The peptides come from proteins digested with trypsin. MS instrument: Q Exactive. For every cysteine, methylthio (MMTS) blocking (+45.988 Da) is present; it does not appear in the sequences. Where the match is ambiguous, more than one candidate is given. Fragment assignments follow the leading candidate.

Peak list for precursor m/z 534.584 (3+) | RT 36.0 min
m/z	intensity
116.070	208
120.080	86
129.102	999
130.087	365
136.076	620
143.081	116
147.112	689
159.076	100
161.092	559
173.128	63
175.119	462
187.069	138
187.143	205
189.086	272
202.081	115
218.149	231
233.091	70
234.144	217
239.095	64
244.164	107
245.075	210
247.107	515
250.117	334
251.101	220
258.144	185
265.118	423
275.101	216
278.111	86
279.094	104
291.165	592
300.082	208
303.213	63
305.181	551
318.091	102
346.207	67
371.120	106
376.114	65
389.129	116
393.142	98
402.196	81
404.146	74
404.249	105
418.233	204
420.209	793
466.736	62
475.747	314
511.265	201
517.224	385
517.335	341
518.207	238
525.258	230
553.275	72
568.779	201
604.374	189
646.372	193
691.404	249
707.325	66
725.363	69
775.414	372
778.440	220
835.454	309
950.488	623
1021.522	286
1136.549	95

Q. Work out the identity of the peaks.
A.
- y1 +R, 175.119
- y2 +K, 303.213
- y5 +STI, 604.374
- y6 +S, 691.404
- y6++, 346.207
- y7 +S, 778.440
- y8 +G, 835.454
- y8++, 418.233
- y9 +N[+0.9840], 950.488
- y9++, 475.747
- y10 +A, 1021.522
- y10++, 511.265
- y11 +D, 1136.549
- y11++, 568.779
- y13++ +NY, 707.325
- b2 +TS, 189.086
- y9-H2O++, 466.736
- a2, 161.092
- internal NYD, 393.142
- imm(Y), 136.076

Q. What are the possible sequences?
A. {"TSNYDAN[+0.9840]GSSSTIKR": "99%"}

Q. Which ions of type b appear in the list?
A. b2.